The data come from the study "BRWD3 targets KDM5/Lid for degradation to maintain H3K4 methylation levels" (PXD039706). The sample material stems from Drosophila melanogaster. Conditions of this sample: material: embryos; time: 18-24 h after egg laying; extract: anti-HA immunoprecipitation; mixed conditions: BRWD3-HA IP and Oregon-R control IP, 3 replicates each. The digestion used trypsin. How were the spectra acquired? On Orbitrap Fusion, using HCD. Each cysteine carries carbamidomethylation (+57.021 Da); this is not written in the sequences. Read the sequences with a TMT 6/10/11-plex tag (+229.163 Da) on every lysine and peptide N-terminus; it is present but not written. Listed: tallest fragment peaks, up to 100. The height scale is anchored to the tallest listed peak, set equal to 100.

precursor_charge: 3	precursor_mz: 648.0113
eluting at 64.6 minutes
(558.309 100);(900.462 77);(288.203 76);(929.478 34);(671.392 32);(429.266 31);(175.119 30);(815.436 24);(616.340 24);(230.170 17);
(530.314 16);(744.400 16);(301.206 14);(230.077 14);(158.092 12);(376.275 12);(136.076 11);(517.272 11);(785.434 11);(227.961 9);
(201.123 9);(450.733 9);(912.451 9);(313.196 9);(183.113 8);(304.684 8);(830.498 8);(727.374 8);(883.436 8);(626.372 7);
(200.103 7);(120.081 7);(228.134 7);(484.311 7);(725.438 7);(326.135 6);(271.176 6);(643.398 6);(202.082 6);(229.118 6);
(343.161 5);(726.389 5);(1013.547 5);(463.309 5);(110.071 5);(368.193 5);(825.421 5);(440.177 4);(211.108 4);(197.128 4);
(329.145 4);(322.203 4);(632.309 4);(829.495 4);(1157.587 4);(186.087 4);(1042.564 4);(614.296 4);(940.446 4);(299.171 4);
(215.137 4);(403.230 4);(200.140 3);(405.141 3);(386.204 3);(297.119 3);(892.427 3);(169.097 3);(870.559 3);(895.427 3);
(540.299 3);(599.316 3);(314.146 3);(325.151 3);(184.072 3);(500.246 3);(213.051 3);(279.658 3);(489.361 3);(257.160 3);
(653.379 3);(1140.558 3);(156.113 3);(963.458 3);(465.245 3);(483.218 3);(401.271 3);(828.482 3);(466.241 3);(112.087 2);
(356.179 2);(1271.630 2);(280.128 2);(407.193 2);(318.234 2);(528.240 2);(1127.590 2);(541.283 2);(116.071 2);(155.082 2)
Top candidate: AQEINDLNAQVNDLR
Estimated confidence: confident, 99%
Chemical formula: C78[13C]4H137N24[15N]O29 | Monoisotopic mass: 1941.0119 Da | Error: +0.1 ppm | Share of listed intensity explained: 75% | Backbone bonds with an ion: 14 of 14 | Protein's organism: Drosophila melanogaster | Order not shown by the fragments: none
Interpreted peaks:
m/z 558.309: b3
m/z 900.462: b6
m/z 288.203: y2
m/z 929.478: y8
m/z 671.392: b4
m/z 429.266: b2
m/z 175.119: y1
m/z 815.436: y7
m/z 616.340: y5
m/z 230.170: tag ion
m/z 530.314: a3
m/z 744.400: y6
m/z 301.206: b1
m/z 230.077: internal-ND
m/z 158.092: y1-NH3
m/z 517.272: y4
m/z 785.434: b5
m/z 201.123: internal-DL-CO
m/z 912.451: y8-NH3
m/z 727.374: y6-NH3
m/z 883.436: b6-NH3
m/z 200.103: internal-AQ
m/z 228.134: internal-IN
m/z 271.176: y2-NH3
m/z 643.398: a4
m/z 202.082: internal-ND-CO
m/z 229.118: internal-DL
m/z 343.161: internal-IND
m/z 726.389: y6-H2O
m/z 1013.547: b7
m/z 329.145: internal-VND
m/z 1157.587: y10
m/z 186.087: internal-NA
m/z 1042.564: y9
m/z 299.171: internal-LNA
m/z 403.230: y3
m/z 200.140: internal-IN-CO
m/z 386.204: y3-NH3
m/z 540.299: b3-H2O
m/z 599.316: y5-NH3
m/z 314.146: internal-NAQ
m/z 500.246: y4-NH3
m/z 653.379: b4-H2O
m/z 1140.558: y10-NH3
m/z 465.245: y8^2
m/z 401.271: a2
m/z 112.087: imm. R-NH3
m/z 1271.630: y11
m/z 1127.590: b8
m/z 541.283: b3-NH3